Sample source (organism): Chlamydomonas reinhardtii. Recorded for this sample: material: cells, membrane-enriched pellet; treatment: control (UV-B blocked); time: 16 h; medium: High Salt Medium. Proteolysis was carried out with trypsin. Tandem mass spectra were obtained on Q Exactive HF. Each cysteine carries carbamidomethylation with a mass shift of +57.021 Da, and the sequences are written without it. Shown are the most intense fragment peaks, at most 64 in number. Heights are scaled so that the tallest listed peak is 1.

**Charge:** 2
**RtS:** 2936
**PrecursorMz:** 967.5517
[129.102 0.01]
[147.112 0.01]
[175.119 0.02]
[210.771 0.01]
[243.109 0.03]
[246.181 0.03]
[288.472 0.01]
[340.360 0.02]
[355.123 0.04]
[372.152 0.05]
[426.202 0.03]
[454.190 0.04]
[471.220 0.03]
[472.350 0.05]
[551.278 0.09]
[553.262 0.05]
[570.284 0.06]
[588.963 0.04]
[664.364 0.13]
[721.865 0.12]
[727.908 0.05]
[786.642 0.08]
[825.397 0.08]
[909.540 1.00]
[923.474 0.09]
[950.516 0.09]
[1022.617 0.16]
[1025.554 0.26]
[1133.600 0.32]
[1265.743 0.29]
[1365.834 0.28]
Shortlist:
1. ANGEVVVDKIPAGPDLIVK [confident, 99%]
Mods: none; Explained intensity: 61%; Cleavages seen: 10 of 18; Organism: Chlamydomonas reinhardtii
Matched peaks: 147.11 -> y1, 246.18 -> y2, 472.35 -> y4, 909.54 -> y9, 1022.62 -> y10, 1265.74 -> y12, 243.11 -> b3, 372.15 -> b4, 471.22 -> b5, 570.28 -> b6, 1025.55 -> b10, 129.10 -> y1-H2O, 355.12 -> b4-NH3, 454.19 -> b5-NH3, 553.26 -> b6-NH3, 551.28 -> internal PAGPDL